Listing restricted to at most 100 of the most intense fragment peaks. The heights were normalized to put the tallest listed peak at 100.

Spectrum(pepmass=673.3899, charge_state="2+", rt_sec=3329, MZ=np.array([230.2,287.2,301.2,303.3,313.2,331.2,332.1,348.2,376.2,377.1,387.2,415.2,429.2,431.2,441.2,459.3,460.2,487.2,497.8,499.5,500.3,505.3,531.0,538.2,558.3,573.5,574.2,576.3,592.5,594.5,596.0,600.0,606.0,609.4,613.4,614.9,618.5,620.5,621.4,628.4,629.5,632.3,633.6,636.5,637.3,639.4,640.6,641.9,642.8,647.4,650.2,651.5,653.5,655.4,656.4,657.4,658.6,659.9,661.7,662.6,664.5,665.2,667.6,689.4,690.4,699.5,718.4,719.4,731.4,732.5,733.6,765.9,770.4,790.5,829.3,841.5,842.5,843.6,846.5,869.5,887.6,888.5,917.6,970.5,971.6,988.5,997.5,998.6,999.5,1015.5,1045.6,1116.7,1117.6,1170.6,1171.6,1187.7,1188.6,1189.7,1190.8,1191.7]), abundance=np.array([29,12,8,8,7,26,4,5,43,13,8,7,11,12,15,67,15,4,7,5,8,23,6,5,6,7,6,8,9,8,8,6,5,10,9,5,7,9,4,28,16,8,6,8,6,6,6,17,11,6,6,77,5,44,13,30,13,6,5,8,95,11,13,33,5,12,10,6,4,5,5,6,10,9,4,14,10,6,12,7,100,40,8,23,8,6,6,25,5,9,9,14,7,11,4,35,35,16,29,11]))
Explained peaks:
303.3	a1
331.2	b1
376.2	y1
377.1	y1 iso1
431.2	a2
441.2	b2-H2O
459.3	b2
460.2	b2 iso1
487.2	y2-H2O
505.3	y2
592.5	y3
639.4	b4-H2O
657.4	b4
664.5	precursor-H2O^2+
689.4	y4
690.4	y4 iso1
790.5	y5
841.5	b6
869.5	y6-H2O
887.6	y6
888.5	y6 iso1
970.5	b7
971.6	b7 iso1
997.5	y7-H2O
1015.5	y7
Candidate peptides: {"(tmt)-TQPTPSEK(tmt)": "99%"}
Theoretical neutral mass: 1344.7655 Da | Precursor mass error: -0.2 ppm | Matched intensity: 43% | Bonds covered: 7 of 7 | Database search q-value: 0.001 | Source protein: Molybdenum cofactor sulfurase (MOCOS, Q96EN8) | Protein positions: 563-570 | Protein's organism: Homo sapiens | Stretches of unproven order: none

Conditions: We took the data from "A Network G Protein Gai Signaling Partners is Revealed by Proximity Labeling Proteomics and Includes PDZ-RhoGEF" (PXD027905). The origin of the sample is Homo sapiens. Proteins were cut into peptides with trypsin. Precursors were fragmented using CID; instrument: Orbitrap Fusion. Fragment masses are of low resolution, good to about 0.5 m/z.